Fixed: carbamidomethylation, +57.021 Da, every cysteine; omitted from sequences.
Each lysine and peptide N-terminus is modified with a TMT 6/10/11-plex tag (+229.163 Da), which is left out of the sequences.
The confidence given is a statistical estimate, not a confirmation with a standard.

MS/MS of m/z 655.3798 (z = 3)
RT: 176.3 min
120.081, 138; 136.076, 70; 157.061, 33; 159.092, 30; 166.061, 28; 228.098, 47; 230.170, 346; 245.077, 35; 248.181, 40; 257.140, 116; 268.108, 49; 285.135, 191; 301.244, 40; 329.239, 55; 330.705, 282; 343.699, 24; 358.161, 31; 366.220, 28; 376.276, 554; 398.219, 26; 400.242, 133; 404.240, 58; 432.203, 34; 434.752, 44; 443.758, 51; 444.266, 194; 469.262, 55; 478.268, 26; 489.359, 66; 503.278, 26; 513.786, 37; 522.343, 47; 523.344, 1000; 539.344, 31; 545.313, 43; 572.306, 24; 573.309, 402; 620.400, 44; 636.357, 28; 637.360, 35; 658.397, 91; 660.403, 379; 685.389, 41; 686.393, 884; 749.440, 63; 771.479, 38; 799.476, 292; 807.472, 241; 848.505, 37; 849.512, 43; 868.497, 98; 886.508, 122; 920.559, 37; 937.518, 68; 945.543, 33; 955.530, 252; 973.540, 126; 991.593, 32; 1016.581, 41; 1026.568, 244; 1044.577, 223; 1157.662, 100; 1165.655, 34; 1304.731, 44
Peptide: VDELISSAIFHFK (near certain)
PTMs: only the fixed ones; Molecular formula: C87[13C]8H148N18[15N]2O24; Precursor error: -0.4 ppm; Backbone bonds with an ion: 12 of 12; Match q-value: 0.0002; Protein match: Interferon-induced protein with tetratricopeptide repeats 5 (IFIT5, Q13325); Location: 316-328; Organism: Homo sapiens
Ion assignments: y2 at 523.34, b4 at 686.39, y1 at 376.28, b3 at 573.31, y3 at 660.40, tag ion at 230.17, b5 at 799.48, y3²⁺ at 330.71, b7-H2O at 955.53, b8-H2O at 1026.57, y4 at 807.47, b8 at 1044.58, b2 at 444.27, int(FH) at 285.14, immonium F at 120.08, b7 at 973.54, b6 at 886.51, int(FH-CO) at 257.14, b9 at 1157.66, b6-H2O at 868.50, a4 at 658.40, y4²⁺ at 404.24, b1 at 329.24, b10 at 1304.73, a3 at 545.31, a8 at 1016.58, a1 at 301.24, a5 at 771.48, y5 at 920.56, int(DE) at 245.08, int(FHF) at 432.20, y8 at 1165.66, a7 at 945.54, y6 at 991.59, int(DEL) at 358.16, int(IFH) at 398.22

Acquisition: Organism: Homo sapiens. Recorded for this sample: material: lung tissue; clinical group: never-smoker lung adenocarcinoma without EGFR or ALK alteration; extract: tryptic peptides, high-pH reversed-phase fraction, global proteome; fraction: 24. Digested with trypsin. Measured on Q Exactive (HCD).